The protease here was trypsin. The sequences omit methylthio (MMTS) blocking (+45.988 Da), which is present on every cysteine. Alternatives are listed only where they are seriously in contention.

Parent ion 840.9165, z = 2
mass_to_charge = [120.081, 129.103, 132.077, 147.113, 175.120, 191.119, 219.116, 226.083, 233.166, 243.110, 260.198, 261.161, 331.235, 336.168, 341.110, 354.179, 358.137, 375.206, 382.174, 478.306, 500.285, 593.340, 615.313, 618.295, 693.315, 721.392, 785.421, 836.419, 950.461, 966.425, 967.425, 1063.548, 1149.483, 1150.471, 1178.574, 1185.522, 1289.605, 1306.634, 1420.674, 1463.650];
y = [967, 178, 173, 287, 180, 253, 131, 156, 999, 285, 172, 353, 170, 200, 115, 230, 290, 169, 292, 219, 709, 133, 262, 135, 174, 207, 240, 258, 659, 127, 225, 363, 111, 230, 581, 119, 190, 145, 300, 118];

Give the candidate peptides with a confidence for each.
{"FINQDINDQDFALK": "99%"}

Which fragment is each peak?
120.081 [immonium F]; 129.103 [y1-18]; 147.113 [y1]; 191.119 [int FA-28]; 219.116 [int FA]; 233.166 [a2]; 243.110 [int NQ]; 260.198 [y2]; 261.161 [b2]; 331.235 [y3]; 358.137 [int NQD]; 375.206 [b3]; 478.306 [y4]; 618.295 [b5]; 721.392 [y6]; 836.419 [y7]; 950.461 [y8]; 1063.548 [y9]; 1178.574 [y10]; 1185.522 [b10-18]; 1289.605 [y11-17]; 1306.634 [y11]; 1420.674 [y12]

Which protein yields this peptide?
tRNA N6-adenosine threonylcarbamoyltransferase, mitochondrial (QRI7, P43122), residues 223 to 236.

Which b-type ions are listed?
b2, b3 and b5.

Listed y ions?
y1, y2, y3, y4, y6, y7, y8, y9, y10, y11 and y12.